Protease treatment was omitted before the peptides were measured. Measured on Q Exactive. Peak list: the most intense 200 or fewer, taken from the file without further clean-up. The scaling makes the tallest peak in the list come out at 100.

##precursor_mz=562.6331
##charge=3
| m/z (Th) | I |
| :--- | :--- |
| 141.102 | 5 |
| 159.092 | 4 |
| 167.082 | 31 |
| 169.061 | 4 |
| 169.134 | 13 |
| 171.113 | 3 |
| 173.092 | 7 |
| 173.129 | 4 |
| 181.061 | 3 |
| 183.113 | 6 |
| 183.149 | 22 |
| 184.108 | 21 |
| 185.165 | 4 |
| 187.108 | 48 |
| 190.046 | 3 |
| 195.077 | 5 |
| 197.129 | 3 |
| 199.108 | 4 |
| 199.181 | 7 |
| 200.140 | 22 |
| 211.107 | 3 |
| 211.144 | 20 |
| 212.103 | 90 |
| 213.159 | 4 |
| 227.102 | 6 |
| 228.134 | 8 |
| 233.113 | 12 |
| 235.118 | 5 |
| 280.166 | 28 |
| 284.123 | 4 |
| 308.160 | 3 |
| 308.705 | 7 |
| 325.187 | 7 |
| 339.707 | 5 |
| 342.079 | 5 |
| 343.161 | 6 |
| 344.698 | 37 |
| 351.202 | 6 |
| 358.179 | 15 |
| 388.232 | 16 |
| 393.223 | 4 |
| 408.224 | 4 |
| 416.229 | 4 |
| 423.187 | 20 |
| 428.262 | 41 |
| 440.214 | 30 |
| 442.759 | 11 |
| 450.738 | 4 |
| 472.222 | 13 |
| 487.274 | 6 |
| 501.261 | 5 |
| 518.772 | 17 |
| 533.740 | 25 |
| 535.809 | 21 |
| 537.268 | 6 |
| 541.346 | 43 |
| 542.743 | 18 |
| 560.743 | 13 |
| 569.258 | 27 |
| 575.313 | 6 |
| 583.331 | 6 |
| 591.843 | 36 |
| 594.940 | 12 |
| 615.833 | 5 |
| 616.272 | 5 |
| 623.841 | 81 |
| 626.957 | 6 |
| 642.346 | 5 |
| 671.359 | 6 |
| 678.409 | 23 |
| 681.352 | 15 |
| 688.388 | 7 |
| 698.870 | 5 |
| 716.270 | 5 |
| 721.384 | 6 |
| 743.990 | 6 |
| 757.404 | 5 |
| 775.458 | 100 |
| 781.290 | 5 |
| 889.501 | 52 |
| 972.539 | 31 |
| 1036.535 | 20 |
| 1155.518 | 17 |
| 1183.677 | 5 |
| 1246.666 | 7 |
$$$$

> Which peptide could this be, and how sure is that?
1) PNLDPLM(+15.99)NPHIRVGP | 0.99

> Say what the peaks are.
y2 at 173.092, y4 at 428.262, y5 at 541.346, y6 at 678.409, y6++ at 339.707, y7 at 775.458, y7++ at 388.232, y8 at 889.501, y9 at 1036.535, y9++ at 518.772, y10++ at 575.313, y11 at 1246.666, y11++ at 623.841, y12++ at 681.352, b2 at 212.103, b3 at 325.187, b4 at 440.214, b5 at 537.268, b13++ at 757.404, y9-CH4SO at 972.539, y11-CH4SO++ at 591.843, b2-NH3 at 195.077, b3-NH3 at 308.160, b4-NH3 at 423.187, a2 at 184.108, internal PL-CO at 183.149, internal NL-CO at 200.140, internal PL at 211.144, internal NL at 228.134, internal PH at 235.118, internal NLD at 343.161, internal PLM(+15.99) at 358.179, internal PLM(+15.99)N at 472.222

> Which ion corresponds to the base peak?
m/z 775.458 is due to y7, that is, the last 7 residues (PHIRVGP), charge 1+.

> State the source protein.
Zinc finger protein-like 1 (Zfpl1, Q9DB43, Mus musculus), residues 295 to 309.

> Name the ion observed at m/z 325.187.
The ion b3 gives the peak at m/z 325.187; it corresponds to the first 3 residues (PNL), charge 1+.